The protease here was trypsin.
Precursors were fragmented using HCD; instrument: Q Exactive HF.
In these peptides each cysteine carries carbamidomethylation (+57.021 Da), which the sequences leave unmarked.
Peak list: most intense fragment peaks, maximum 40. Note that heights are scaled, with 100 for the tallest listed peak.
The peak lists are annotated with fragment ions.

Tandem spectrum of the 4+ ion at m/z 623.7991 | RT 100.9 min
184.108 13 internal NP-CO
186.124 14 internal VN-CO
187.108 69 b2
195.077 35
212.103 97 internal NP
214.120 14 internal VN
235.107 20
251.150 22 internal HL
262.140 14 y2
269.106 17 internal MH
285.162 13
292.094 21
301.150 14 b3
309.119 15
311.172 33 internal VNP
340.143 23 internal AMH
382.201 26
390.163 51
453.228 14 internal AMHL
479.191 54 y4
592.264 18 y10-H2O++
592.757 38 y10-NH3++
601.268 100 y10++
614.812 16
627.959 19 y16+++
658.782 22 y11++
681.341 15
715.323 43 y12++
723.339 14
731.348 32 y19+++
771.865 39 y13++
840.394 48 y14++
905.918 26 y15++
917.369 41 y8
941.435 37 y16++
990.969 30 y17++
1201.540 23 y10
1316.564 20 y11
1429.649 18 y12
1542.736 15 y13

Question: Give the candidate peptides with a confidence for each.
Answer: SVNPNVAMHLIDQRPPEDCGDK
Confidence: secure